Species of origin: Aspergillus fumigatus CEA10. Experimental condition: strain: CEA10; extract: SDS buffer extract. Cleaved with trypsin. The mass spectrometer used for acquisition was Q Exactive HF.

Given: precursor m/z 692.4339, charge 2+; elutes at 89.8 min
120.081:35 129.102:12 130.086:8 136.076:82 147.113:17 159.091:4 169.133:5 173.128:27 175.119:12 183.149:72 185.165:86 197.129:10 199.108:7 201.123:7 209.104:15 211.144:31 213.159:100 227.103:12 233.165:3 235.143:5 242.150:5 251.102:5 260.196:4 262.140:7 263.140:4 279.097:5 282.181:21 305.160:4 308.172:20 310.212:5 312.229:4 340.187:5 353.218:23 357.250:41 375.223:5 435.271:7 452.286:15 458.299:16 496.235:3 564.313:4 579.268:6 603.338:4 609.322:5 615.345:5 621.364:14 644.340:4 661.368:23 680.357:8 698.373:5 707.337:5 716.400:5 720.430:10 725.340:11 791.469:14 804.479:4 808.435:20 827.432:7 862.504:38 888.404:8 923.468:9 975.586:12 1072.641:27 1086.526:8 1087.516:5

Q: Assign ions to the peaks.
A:
147.113  y1+
260.196  y2+
357.250  y3+
458.299  y4+
621.364  y5+
720.430  y6+
791.469  y7+
862.504  y8+
975.586  y9+
1072.641  y10+
213.159  b2+
312.229  b3+
129.102  y1-H2O+
130.086  y1-NH3+
185.165  a2+
169.133  internal VP-CO
183.149  internal PI-CO
197.129  internal VP
199.108  internal TP
211.144  internal PI
235.143  internal VY-CO
242.150  internal AAV
263.140  internal VY
282.181  internal PIA
310.212  internal VPI
353.218  internal PIAA
452.286  internal PIAAV
136.076  imm(Y)

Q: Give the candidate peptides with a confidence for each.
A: LVVPIAAVYTPLK (confidence 0.99)

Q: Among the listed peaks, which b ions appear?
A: b2 and b3.

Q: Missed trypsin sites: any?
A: Missed cleavages: none.